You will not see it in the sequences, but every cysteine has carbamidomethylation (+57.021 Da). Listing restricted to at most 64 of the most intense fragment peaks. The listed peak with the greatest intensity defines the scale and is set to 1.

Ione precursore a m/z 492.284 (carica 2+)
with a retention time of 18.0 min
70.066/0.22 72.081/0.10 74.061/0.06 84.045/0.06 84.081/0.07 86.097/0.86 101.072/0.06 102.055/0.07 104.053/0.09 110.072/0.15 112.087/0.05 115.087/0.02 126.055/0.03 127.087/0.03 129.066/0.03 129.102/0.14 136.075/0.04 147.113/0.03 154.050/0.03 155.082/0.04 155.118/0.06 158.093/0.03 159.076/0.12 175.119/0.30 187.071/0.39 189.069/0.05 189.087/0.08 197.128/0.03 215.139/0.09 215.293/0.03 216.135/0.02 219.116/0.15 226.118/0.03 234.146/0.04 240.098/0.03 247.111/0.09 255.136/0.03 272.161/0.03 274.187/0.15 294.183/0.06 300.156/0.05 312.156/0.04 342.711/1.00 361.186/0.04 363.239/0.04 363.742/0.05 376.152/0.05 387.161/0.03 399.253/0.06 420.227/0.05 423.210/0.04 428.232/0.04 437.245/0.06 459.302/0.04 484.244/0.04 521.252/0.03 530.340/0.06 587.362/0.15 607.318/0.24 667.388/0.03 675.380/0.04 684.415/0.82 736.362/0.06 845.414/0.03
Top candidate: DALPGAGVKR
How sure: near certain, 99%
Mods: none
Elemental formula: C42H74N14O13
Theoretical neutral mass: 982.5560 Da
Intensity explained: 65%
Bonds covered: 6 of 9
Protein: Large ribosomal subunit protein uL14 (rplN, Q0RRR1)
Residues: 45-54
Organism: Frankia alni
Peaks accounted for:
342.71	y7^2
86.10	imm. L/I
684.42	y7
187.07	b2
175.12	y1
70.07	imm. P
587.36	y6
159.08	a2
72.08	imm. V
84.08	imm. K-NH3
530.34	y5
399.25	y8^2
101.07	int. GA-CO
294.18	y6^2
112.09	imm. R-NH3
300.16	b3
155.08	int. PG
459.30	y4
272.16	a3
127.09	int. PG-CO
226.12	int. PGA
667.39	y7-NH3
129.07	int. GA
158.09	y1-NH3

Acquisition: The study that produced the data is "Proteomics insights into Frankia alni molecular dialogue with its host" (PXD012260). Sampled organism(s): Frankia alni ACN14a. The sample: strain: ACN14a. The proteins had been digested by trypsin. Spectra were acquired on Q Exactive.